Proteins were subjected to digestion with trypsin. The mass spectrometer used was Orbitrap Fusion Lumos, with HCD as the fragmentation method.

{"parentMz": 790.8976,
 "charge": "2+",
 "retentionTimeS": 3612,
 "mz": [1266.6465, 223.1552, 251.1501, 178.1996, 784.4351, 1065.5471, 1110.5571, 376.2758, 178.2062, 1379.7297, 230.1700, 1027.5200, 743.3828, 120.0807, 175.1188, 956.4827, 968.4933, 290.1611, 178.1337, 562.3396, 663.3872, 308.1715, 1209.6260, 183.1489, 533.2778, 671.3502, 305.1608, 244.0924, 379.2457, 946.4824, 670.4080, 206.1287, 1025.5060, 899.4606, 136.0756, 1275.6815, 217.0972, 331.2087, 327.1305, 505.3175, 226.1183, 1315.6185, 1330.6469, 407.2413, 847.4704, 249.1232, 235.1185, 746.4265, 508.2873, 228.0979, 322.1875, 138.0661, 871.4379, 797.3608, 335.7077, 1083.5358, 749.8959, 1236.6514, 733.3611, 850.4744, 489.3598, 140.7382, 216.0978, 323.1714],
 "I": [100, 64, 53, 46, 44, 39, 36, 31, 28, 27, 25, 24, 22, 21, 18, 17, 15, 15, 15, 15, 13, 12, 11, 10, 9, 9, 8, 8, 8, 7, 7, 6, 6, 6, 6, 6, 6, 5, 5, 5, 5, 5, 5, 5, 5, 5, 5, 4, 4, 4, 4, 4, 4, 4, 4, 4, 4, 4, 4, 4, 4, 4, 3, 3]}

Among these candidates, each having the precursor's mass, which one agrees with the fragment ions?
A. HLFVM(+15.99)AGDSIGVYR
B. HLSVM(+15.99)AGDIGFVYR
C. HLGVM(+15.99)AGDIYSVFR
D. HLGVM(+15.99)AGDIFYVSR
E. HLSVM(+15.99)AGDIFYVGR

(C)
The number of matched b and y ions is 3 for A, 3 for B, 13 for C, 11 for D and 4 for E.

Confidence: 99%
Peak identities: 120.08 is immonium F | 136.08 is immonium Y | 175.12 is y1 | 223.16 is a2 | 244.09 is AGD internal | 251.15 is b2 | 290.16 is b3-18 | 305.16 is y2-17 | 308.17 is b3 | 322.19 is y2 | 379.25 is a4 | 407.24 is b4 | 508.29 is y4 | 671.35 is y5 | 733.36 is b8-64 | 784.44 is y6 | 797.36 is b8 | 899.46 is y7 | 956.48 is y8 | 1027.52 is y9 | 1110.56 is y10-64 | 1209.63 is y11-64 | 1266.65 is y12-64 | 1330.65 is y12 | 1379.73 is y13-64